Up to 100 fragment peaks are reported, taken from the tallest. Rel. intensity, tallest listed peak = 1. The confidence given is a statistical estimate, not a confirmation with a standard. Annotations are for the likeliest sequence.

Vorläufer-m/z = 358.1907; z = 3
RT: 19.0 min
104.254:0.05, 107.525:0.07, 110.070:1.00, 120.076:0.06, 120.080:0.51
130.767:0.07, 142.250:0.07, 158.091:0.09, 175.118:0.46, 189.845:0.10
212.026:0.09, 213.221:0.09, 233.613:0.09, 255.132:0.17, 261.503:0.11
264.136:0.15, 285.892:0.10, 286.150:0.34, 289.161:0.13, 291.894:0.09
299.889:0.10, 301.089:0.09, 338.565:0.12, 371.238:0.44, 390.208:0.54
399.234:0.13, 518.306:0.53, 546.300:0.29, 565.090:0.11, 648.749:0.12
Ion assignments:
m/z 175.118: y1
m/z 289.161: y2
m/z 390.208: y3
m/z 264.136: y4^2+
m/z 286.150: b2
m/z 399.234: b3
m/z 546.300: b4
m/z 158.091: y1-17
m/z 255.132: y4-18^2+
m/z 371.238: a3
m/z 518.306: a4
m/z 110.070: imm(H)
m/z 120.080: imm(F)
Peptide candidates:
1) REIFHTNR [firm]
Mods: none | Formula: C46H73N17O13 | Error: -6.6 ppm | Matched intensity: 76% | Backbone bonds with an ion: 6 of 7 | From protein: 1-deoxy-D-xylulose-5-phosphate synthase (dxs, A5FJQ7) | Residues: 87-94 | Organism: Flavobacterium johnsoniae | Measured neutral mass: 1071.550 Da | Stretches of unproven order: R1-E2

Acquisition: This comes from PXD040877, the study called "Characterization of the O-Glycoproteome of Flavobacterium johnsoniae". The analysed material came from Flavobacterium johnsoniae UW101. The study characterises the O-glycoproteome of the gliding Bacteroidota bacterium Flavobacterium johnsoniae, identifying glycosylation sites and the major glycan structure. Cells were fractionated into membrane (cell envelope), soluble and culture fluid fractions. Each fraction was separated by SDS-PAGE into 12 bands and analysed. Recorded for this sample: strain: UW101; material: soluble fraction; extract: SDS-PAGE gel bands, trypsin digest. Enzymatic digestion was performed using trypsin. Recorded on Orbitrap Fusion Lumos.